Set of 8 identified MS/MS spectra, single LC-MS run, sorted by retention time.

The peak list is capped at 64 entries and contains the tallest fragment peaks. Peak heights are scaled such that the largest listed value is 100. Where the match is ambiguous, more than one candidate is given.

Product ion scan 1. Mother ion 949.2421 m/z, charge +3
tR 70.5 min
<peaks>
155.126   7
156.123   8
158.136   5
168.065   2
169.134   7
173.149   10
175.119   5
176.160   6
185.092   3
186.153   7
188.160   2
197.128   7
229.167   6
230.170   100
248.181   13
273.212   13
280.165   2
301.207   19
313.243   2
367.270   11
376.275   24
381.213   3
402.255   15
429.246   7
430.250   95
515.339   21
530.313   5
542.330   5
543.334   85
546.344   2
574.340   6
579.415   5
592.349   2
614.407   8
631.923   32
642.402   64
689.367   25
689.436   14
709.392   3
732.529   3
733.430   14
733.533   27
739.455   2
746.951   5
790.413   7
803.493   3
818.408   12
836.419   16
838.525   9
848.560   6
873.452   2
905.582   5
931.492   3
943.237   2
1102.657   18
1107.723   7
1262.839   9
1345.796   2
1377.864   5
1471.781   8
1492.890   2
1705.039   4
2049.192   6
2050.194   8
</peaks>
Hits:
1) (tmt)-AEIVPVTTTVLDDK(tmt)GDK(tmt)K(tmt) (secure, 99%)
Fragment ions:
| m/z | ion |
|---|---|
| 376.275 | y1 +K(tmt) |
| 733.533 | y2 +K(tmt) |
| 367.270 | y2^2 |
| 848.560 | y3 +D |
| 905.582 | y4 +G |
| 1262.839 | y5 +K(tmt) |
| 631.923 | y5^2 |
| 1377.864 | y6 +D |
| 689.436 | y6^2 |
| 1492.890 | y7 +D |
| 746.951 | y7^2 |
| 803.493 | y8^2 +L |
| 1705.039 | y9 +V |
| 1102.657 | y14^2 |
| 301.207 | b1 +(tmt)-A |
| 430.250 | b2 +E |
| 543.334 | b3 +I |
| 642.402 | b4 +V |
| 739.455 | b5 +P |
| 838.525 | b6 +V |
| 273.212 | a1 |
| 402.255 | a2 |
| 515.339 | a3 |
| 614.407 | a4 |
| 943.237 | parent-H2O^3 |
| 169.134 | int(VP-CO) |
| 197.128 | int(VP) |
| 530.313 | int(DK(tmt)G) |
| 230.170 | cleaved tag |

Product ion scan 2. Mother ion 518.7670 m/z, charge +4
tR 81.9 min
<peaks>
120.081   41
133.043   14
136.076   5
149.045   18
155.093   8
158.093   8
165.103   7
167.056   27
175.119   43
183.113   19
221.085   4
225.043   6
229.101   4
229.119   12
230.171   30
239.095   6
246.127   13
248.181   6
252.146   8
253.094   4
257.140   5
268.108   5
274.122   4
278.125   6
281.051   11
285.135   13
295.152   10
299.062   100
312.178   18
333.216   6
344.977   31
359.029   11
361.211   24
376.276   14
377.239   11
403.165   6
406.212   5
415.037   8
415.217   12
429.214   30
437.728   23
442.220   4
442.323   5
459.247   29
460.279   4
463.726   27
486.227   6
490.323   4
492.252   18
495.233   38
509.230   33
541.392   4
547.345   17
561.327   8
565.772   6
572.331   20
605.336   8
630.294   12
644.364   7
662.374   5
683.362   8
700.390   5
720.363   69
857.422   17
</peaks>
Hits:
1) (tmt)-MMLDHC(cam)LELQLFHR (secure, 99%)
Fragment ions:
| m/z | ion |
|---|---|
| 175.119 | y1 +R |
| 312.178 | y2 +H |
| 459.247 | y3 +F |
| 572.331 | y4 +L |
| 700.390 | y5 +Q |
| 361.211 | b1 +(tmt)-M |
| 492.252 | b2 +M |
| 605.336 | b3 +L |
| 720.363 | b4 +D |
| 857.422 | b5 +H |
| 429.214 | b5^2 |
| 509.230 | b6^2 +C(cam) |
| 565.772 | b7^2 +L |
| 630.294 | b8^2 +E |
| 158.093 | y1-NH3 |
| 295.152 | y2-NH3 |
| 442.220 | y3-NH3 |
| 683.362 | y5-NH3 |
| 333.216 | a1 |
| 229.119 | int(LD) |
| 246.127 | int(C(cam)L-CO) |
| 253.094 | int(DH) |
| 257.140 | int(FH-CO) |
| 274.122 | int(C(cam)L) |
| 285.135 | int(FH) |
| 403.165 | int(C(cam)LE) |
| 120.081 | imm. F |
| 133.043 | imm. C(cam) |
| 230.171 | cleaved tag |

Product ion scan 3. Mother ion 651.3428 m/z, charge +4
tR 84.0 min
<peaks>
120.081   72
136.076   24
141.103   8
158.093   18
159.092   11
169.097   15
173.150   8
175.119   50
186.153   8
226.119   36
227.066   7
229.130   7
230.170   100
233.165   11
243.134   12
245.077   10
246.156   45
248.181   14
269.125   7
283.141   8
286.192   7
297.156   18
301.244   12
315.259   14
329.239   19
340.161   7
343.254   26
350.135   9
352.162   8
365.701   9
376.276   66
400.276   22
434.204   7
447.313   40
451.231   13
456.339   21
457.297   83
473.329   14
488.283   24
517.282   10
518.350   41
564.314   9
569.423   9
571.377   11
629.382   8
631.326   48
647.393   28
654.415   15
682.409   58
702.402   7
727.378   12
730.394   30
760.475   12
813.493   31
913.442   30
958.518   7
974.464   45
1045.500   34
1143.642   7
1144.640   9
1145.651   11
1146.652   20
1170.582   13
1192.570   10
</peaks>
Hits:
1) (tmt)-VAGPQPAQTGAPQGSLGEYLFER (probable, 90%)
Fragment ions:
| m/z | ion |
|---|---|
| 175.119 | y1 +R |
| 451.231 | y3 +FE |
| 226.119 | y3^2 |
| 564.314 | y4 +L |
| 727.378 | y5 +Y |
| 913.442 | y7 +GE |
| 1170.582 | y10 +GSL |
| 329.239 | b1 +(tmt)-V |
| 400.276 | b2 +A |
| 457.297 | b3 +G |
| 682.409 | b5 +PQ |
| 158.093 | y1-NH3 |
| 434.204 | y3-NH3 |
| 301.244 | a1 |
| 654.415 | a5 |
| 283.141 | int(GPQ) |
| 297.156 | int(QPA) |
| 350.135 | int(GEY) |
| 120.081 | imm. F |
| 136.076 | imm. Y |
| 230.170 | cleaved tag |

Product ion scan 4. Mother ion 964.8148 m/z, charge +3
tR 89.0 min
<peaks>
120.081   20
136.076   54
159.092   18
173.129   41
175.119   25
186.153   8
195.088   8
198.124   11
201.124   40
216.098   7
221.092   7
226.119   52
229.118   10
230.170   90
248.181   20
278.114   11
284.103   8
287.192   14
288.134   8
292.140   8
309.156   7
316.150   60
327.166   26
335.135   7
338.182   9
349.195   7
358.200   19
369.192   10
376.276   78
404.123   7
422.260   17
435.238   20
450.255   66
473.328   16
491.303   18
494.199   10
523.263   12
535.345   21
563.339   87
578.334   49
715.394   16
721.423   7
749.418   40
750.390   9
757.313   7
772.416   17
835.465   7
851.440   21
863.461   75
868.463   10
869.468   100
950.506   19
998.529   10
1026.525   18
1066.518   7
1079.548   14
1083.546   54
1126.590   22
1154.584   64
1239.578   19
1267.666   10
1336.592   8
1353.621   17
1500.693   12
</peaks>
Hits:
1) (tmt)-GYIWNYGAIPQTWEDPGHSDK(tmt) (secure, 99%)
Fragment ions:
| m/z | ion |
|---|---|
| 376.276 | y1 +K(tmt) |
| 491.303 | y2 +D |
| 578.334 | y3 +S |
| 715.394 | y4 +H |
| 358.200 | y4^2 |
| 772.416 | y5 +G |
| 869.468 | y6 +P |
| 435.238 | y6^2 |
| 287.192 | b1 +(tmt)-G |
| 450.255 | b2 +Y |
| 563.339 | b3 +I |
| 749.418 | b4 +W |
| 863.461 | b5 +N |
| 1026.525 | b6 +Y |
| 1083.546 | b7 +G |
| 1154.584 | b8 +A |
| 1267.666 | b9 +I |
| 349.195 | y4-H2O^2 |
| 1066.518 | b7-NH3 |
| 422.260 | a2 |
| 535.345 | a3 |
| 721.423 | a4 |
| 835.465 | a5 |
| 998.529 | a6 |
| 1126.590 | a8 |
| 195.088 | int(GH) |
| 198.124 | int(PQ-CO) |
| 221.092 | int(YG) |
| 226.119 | int(PQ) |
| 278.114 | int(NY) |
| 288.134 | int(TW) |
| 292.140 | int(PGH) |
| 309.156 | int(PQT-H2O) |
| 327.166 | int(PQT) |
| 335.135 | int(NYG) |
| 494.199 | int(PGHSD) |
| 757.313 | int(PQTWED) |
| 136.076 | imm. Y |
| 159.092 | imm. W |
| 230.170 | cleaved tag |

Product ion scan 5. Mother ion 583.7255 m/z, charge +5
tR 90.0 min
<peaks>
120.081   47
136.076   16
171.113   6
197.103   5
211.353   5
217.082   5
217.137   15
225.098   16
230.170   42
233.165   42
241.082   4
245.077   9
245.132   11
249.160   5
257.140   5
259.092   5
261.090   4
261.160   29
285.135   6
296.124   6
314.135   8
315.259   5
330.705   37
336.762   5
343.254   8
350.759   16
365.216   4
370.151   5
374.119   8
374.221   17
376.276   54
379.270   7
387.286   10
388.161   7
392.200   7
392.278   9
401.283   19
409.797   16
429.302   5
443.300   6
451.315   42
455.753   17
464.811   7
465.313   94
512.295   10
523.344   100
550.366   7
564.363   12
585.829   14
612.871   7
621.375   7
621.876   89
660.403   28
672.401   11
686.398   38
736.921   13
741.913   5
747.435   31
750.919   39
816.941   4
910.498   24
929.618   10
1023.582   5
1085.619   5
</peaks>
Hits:
1) (tmt)-LK(tmt)TQPTDEEMLFIYSHFK(tmt) (secure, 99%)
Fragment ions:
| m/z | ion |
|---|---|
| 376.276 | y1 +K(tmt) |
| 523.344 | y2 +F |
| 660.403 | y3 +H |
| 330.705 | y3^2 |
| 747.435 | y4 +S |
| 374.221 | y4^2 |
| 910.498 | y5 +Y |
| 455.753 | y5^2 |
| 1023.582 | y6 +I |
| 512.295 | y6^2 |
| 585.829 | y7^2 +F |
| 343.254 | b1 +(tmt)-L |
| 350.759 | b2^2 +K(tmt) |
| 401.283 | b3^2 +T |
| 929.618 | b4 +Q |
| 465.313 | b4^2 |
| 564.363 | b6^2 +PT |
| 621.876 | b7^2 +D |
| 686.398 | b8^2 +E |
| 750.919 | b9^2 +E |
| 365.216 | y4-H2O^2 |
| 392.278 | b3-H2O^2 |
| 612.871 | b7-H2O^2 |
| 741.913 | b9-H2O^2 |
| 315.259 | a1 |
| 197.103 | int(SH-CO) |
| 217.082 | int(TD) |
| 217.137 | int(ML-CO) |
| 225.098 | int(SH) |
| 233.165 | int(LF-CO) |
| 241.082 | int(EE-H2O) |
| 245.077 | int(DE) |
| 245.132 | int(ML) |
| 257.140 | int(HF-CO) |
| 259.092 | int(EE) |
| 261.090 | int(EM) |
| 261.160 | int(LF) |
| 285.135 | int(HF) |
| 296.124 | int(PTD-H2O) |
| 314.135 | int(PTD) |
| 370.151 | int(YSH-H2O) |
| 374.119 | int(DEE) |
| 388.161 | int(YSH) |
| 392.200 | int(MLF) |
| 120.081 | imm. F |
| 136.076 | imm. Y |
| 230.170 | cleaved tag |

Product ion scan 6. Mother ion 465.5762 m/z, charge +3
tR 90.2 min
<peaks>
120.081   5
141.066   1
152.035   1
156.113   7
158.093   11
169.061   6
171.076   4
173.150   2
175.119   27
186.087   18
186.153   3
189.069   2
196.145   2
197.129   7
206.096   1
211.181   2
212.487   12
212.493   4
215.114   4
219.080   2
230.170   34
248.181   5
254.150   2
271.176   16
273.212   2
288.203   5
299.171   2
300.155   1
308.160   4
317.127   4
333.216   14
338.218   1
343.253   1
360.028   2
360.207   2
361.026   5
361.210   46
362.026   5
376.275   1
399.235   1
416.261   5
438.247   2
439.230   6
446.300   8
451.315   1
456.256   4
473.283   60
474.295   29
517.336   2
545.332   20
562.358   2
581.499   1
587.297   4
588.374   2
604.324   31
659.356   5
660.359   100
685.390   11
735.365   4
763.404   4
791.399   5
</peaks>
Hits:
1) (tmt)-MLADMMGQLR (secure, 99%)
Fragment ions:
| m/z | ion |
|---|---|
| 175.119 | y1 +R |
| 288.203 | y2 +L |
| 416.261 | y3 +Q |
| 473.283 | y4 +G |
| 604.324 | y5 +M |
| 735.365 | y6 +M |
| 361.210 | b1 +(tmt)-M |
| 474.295 | b2 +L |
| 545.332 | b3 +A |
| 660.359 | b4 +D |
| 791.399 | b5 +M |
| 158.093 | y1-NH3 |
| 271.176 | y2-NH3 |
| 399.235 | y3-NH3 |
| 456.256 | y4-NH3 |
| 587.297 | y5-NH3 |
| 333.216 | a1 |
| 446.300 | a2 |
| 517.336 | a3 |
| 763.404 | a5 |
| 186.087 | int(GQ) |
| 189.069 | int(MG) |
| 299.171 | int(GQL) |
| 300.155 | int(LAD) |
| 317.127 | int(MGQ) |
| 230.170 | cleaved tag |

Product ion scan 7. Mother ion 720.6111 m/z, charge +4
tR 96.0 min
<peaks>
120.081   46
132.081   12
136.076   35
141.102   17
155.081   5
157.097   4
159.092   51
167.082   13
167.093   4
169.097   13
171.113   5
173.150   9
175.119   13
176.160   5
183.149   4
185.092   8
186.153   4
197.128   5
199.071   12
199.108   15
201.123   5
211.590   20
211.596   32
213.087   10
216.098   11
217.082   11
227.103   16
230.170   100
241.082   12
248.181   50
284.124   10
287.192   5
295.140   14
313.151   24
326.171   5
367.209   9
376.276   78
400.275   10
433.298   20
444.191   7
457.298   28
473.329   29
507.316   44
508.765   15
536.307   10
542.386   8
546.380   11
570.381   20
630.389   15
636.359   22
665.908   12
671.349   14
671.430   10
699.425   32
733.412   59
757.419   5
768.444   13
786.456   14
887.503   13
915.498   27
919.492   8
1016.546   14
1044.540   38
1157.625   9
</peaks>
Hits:
1) (tmt)-GLGLESEELPSQMSSADWPEMK(tmt) (secure, 99%)
Fragment ions:
| m/z | ion |
|---|---|
| 376.276 | y1 +K(tmt) |
| 507.316 | y2 +M |
| 636.359 | y3 +E |
| 733.412 | y4 +P |
| 367.209 | y4^2 |
| 919.492 | y5 +W |
| 287.192 | b1 +(tmt)-G |
| 400.275 | b2 +L |
| 457.298 | b3 +G |
| 570.381 | b4 +L |
| 699.425 | b5 +E |
| 786.456 | b6 +S |
| 915.498 | b7 +E |
| 1044.540 | b8 +E |
| 1157.625 | b9 +L |
| 768.444 | b6-H2O |
| 542.386 | a4 |
| 671.430 | a5 |
| 887.503 | a7 |
| 1016.546 | a8 |
| 157.097 | int(PS-CO) |
| 167.082 | int(PS-H2O) |
| 171.113 | int(LG) |
| 185.092 | int(PS) |
| 199.071 | int(ES-H2O) |
| 199.108 | int(PE-CO) |
| 216.098 | int(SQ) |
| 217.082 | int(ES) |
| 227.103 | int(PE) |
| 295.140 | int(PSQ-H2O) |
| 313.151 | int(PSQ) |
| 444.191 | int(PSQM) |
| 159.092 | imm. W |
| 230.170 | cleaved tag |

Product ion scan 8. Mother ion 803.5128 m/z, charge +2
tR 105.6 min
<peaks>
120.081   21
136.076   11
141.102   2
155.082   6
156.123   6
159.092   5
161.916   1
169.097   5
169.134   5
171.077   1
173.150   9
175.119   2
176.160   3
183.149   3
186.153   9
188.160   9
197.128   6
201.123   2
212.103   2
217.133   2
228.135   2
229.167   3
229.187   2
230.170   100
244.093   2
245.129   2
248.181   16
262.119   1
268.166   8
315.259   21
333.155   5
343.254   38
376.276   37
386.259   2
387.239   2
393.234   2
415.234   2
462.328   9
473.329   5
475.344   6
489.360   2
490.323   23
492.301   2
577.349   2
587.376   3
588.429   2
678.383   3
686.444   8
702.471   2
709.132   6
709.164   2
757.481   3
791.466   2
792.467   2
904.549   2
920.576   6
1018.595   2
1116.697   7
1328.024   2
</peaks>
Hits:
1) (tmt)-LFPVAFNLVK(tmt) (secure, 99%)
Fragment ions:
| m/z | ion |
|---|---|
| 376.276 | y1 +K(tmt) |
| 475.344 | y2 +V |
| 588.429 | y3 +L |
| 702.471 | y4 +N |
| 920.576 | y6 +AF |
| 1116.697 | y8 +PV |
| 343.254 | b1 +(tmt)-L |
| 490.323 | b2 +F |
| 587.376 | b3 +P |
| 686.444 | b4 +V |
| 757.481 | b5 +A |
| 904.549 | b6 +F |
| 1018.595 | b7 +N |
| 315.259 | a1 |
| 462.328 | a2 |
| 169.134 | int(PV-CO) |
| 197.128 | int(PV) |
| 217.133 | int(FP-CO) |
| 228.135 | int(NL) |
| 245.129 | int(FP) |
| 262.119 | int(FN) |
| 268.166 | int(PVA) |
| 333.155 | int(AFN) |
| 415.234 | int(FPVA) |
| 120.081 | imm. F |
| 230.170 | cleaved tag |

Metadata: The sample was sourced from Mus musculus. Sample details: material: liver. Protease: trypsin. Data acquired on Q Exactive HF.